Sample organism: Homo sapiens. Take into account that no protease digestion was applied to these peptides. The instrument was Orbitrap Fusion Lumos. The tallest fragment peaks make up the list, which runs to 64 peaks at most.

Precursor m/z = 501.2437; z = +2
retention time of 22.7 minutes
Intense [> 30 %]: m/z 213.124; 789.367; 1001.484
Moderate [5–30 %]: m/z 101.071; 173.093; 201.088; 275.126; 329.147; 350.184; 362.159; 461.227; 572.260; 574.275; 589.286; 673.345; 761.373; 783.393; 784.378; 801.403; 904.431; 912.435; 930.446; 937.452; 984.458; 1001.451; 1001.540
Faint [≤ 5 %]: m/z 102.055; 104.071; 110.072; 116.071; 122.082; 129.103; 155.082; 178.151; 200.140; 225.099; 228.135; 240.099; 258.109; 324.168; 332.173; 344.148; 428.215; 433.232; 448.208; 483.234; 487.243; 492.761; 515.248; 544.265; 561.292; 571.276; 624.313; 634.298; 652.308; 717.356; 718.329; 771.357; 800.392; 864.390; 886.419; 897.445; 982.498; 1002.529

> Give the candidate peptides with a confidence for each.
AEQVSHHPP 99%

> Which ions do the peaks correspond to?
1001.484 parent, 213.124 y2, 789.367 b7, 801.403 y7, 784.378 y7-NH3, 574.275 y5, 329.147 b3, 673.345 y6, 783.393 y7-H2O, 201.088 b2, 362.159 internal SHH, 461.227 internal VSHH, 173.093 a2, 930.446 y8, 761.373 a7, 912.435 y8-H2O, 350.184 y3, 101.071 immonium Q, 275.126 internal HH, 652.308 b6, 110.072 immonium H, 487.243 y4, 634.298 b6-H2O, 344.148 internal SHH-H2O, 624.313 a6, 886.419 b8, 428.215 b4, 200.140 internal QV-CO, 116.071 y1, 771.357 b7-H2O, 102.055 immonium E, 240.099 internal EQ-H2O, 258.109 internal EQ, 228.135 internal QV, 515.248 b5, 225.099 internal SH, 332.173 y3-H2O, 324.168 internal VSH